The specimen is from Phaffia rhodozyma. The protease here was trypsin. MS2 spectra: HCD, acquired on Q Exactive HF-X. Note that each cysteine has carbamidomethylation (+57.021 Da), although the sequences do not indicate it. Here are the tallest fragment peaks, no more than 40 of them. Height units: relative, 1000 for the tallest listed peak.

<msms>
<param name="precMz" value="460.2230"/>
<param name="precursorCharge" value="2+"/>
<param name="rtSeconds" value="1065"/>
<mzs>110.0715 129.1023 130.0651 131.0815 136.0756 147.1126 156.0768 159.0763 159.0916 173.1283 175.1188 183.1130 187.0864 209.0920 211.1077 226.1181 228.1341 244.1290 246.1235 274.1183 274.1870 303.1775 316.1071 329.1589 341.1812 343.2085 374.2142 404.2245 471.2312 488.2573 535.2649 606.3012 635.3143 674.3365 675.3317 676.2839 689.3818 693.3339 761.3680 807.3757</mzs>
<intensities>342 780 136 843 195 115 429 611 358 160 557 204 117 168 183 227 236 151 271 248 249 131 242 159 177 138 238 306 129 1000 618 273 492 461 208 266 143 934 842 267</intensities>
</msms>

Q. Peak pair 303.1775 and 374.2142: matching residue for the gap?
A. The step is 71.0367; alanine (A) has residue mass 71.0371 and matches it.

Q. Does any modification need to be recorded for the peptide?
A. No reportable modification.

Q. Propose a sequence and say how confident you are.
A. SASWNAQR
Confidence in the match: 99%

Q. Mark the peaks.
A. 488.2573 y4, 131.0815 a2, 761.3680 y6, 159.0763 b2, 175.1188 y1, 674.3365 y5, 159.0916 imm. W, 374.2142 y3, 329.1589 y5-NH3²⁺, 303.1775 y2, 471.2312 y4-NH3
Likely also present: LNSAMSAAR, 2+, precursor 460.73. Ions: 228.1341 b2, 404.2245 y4, 535.2649 y5, 606.3012 y6, 693.3339 y7, 807.3757 y8